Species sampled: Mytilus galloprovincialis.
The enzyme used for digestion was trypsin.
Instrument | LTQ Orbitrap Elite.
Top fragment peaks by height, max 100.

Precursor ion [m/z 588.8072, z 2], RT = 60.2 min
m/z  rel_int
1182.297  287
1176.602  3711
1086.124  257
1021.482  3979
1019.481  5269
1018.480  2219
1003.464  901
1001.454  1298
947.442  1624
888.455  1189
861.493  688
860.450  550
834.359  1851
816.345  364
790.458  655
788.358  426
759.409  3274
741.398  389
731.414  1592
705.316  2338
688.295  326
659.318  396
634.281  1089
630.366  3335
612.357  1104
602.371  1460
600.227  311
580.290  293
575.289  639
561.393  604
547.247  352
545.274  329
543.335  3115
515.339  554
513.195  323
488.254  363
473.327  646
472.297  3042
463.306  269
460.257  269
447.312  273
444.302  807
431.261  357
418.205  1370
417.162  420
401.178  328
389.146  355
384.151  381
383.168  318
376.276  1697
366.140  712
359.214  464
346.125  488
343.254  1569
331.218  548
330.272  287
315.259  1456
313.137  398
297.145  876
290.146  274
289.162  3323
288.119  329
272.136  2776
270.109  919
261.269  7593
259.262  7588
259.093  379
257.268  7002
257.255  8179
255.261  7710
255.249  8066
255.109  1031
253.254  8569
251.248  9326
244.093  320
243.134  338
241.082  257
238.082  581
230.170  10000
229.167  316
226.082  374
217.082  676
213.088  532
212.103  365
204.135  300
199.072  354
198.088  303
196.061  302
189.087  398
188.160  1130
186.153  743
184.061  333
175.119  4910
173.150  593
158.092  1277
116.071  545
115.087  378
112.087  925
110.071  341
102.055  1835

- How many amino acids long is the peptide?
  Its length is 8 residues.

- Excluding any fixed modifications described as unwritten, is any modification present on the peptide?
  Yes, record a TMT 6/10/11-plex tag on the N-terminus.

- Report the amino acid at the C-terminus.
  Arginine, written R.

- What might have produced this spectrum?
  [+229.1629]-LEASEENR
Match confidence: 0.99
Could also be: none close

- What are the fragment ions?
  {"imm E": 102.055, "imm R-NH3": 112.087, "y1-NH3": 158.092, "y1": 175.119, "tag ion": 230.170, "internal EAS-H2O": 270.109, "y2-NH3": 272.136, "internal EAS": 288.119, "y2": 289.162, "a1": 315.259, "b1": 343.254, "internal SEE": 346.125, "y3-NH3": 401.178, "internal EASE": 417.162, "y3": 418.205, "a2": 444.302, "b2": 472.297, "a3": 515.339, "b3": 543.335, "y4": 547.247, "parent-NH3++": 580.290, "a4": 602.371, "b4-H2O": 612.357, "b4": 630.366, "y5": 634.281, "y6-NH3": 688.295, "y6": 705.316, "a5": 731.414, "b5-H2O": 741.398, "b5": 759.409, "y7-H2O": 816.345, "y7": 834.359, "b6": 888.455, "parent": 1176.602}

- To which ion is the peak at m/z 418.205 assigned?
  m/z: 418.205 | Ion: y3 | Description: the last 3 residues (ENR), charge 1+

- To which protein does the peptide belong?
  Stathmin (MGAL_10B030911, A0A8B6CY79), residues 148 to 155.

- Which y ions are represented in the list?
  y1, y2, y3, y4, y5, y6 and y7.

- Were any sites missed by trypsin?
  Count: 0.